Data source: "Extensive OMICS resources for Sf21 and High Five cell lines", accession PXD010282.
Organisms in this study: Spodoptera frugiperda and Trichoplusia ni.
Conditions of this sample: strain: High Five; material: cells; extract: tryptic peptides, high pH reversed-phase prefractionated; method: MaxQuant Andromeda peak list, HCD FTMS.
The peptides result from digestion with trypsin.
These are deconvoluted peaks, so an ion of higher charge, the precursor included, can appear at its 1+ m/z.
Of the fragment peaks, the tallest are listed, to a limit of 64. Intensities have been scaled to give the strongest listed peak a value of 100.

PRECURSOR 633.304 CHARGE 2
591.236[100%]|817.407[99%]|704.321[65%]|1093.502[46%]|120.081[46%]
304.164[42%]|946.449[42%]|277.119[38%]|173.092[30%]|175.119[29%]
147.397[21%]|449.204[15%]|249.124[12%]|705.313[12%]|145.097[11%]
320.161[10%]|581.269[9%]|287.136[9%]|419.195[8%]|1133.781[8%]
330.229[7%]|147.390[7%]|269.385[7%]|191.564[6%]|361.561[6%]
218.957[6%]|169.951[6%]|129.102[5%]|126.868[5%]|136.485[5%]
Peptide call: TAFELLGDDER
Estimated confidence: 0.99
Mods: none; Theoretical neutral mass: 1264.5935 Da; Matched intensity: 78%; Bonds covered: 8 of 10; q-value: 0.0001; Neutral mass: 1264.593 Da
Marked peaks:
175.119: y(1)
304.164: y(2)
419.195: y(3)
591.236: y(5)
704.321: y(6)
817.407: y(7)
946.449: y(8)
173.092: b(2)
320.161: b(3)
449.204: b(4)
287.136: y(2)-NH3
145.097: a(2)
249.124: internal FE-CO
277.119: internal FE
120.081: immonium F